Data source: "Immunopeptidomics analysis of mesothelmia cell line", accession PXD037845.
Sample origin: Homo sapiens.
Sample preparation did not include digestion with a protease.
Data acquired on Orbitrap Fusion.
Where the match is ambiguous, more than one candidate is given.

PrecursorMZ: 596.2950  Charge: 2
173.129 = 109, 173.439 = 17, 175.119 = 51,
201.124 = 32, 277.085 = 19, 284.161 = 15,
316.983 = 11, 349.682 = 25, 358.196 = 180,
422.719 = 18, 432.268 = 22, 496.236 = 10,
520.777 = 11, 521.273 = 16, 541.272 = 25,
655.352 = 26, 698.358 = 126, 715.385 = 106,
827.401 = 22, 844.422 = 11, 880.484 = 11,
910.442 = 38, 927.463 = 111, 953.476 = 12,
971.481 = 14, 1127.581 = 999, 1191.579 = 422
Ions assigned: 175.119 is y1 +R; 432.268 is y3 +TR; 715.385 is y6 +PGE; 358.196 is y6^2+; 844.422 is y7 +E; 422.719 is y7^2+; 496.236 is y8^2+ +M[Oxidation]; 201.124 is b2 +SI; 698.358 is y6-17; 349.682 is y6-17^2+; 827.401 is y7-17; 927.463 is y8-64; 284.161 is b3-64; 953.476 is b9-64; 173.129 is a2; 1191.579 is p; 541.272 is int. PGETR
Assignment: SIM[Oxidation]EPGETRR (almost certain, 99%)
Modifications: oxidation on M3
Elemental formula: C47H82N16O18S
Cleavages seen: 5 of 9
From protein: Tripartite motif-containing protein 29 (TRIM29, Q14134)
Species: Homo sapiens
Observed mass: 1190.575 Da
Order taken from the database: S1-I2, P5-E7, T8-R9